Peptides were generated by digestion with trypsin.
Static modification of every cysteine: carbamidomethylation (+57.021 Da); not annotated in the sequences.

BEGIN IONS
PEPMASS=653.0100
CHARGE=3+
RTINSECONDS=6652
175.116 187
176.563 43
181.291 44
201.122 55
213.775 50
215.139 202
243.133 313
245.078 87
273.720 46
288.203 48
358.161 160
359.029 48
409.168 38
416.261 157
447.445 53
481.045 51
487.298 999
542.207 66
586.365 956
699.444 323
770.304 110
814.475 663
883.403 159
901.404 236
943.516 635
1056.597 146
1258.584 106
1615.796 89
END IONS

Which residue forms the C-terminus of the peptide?
Arginine, written R.

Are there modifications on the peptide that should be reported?
No reportable modification.

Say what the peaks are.
175.116 y_1 +R, 288.203 y_2 +I, 416.261 y_3 +Q, 487.298 y_4 +A, 586.365 y_5 +V, 699.444 y_6 +L, 814.475 y_7 +D, 943.516 y_8 +E, 1056.597 y_9 +L, 1615.796 y_14, 243.133 b_2 +LE, 901.404 b_8, 1258.584 b_11 +LED, 883.403 b_8-H2O, 215.139 a_2, 201.122 int SI, 245.078 int DE, 358.161 int LED

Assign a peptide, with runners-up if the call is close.
LEVDDESILEDLVAQIR
Est. probability: 99%
Lower-ranked matches: none in contention

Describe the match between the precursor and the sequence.
By calculation the m/z is 653.0090, which means an error of +1.5 ppm.

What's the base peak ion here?
Peak at m/z 487.298, assigned y_4: the last 4 residues (AQIR), charge 1+.

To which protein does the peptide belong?
Ubiquitin thioesterase OTU (SMACR_03531, A0A8S9A5C9), residues 17 to 33.

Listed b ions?
b2, b8 and b11.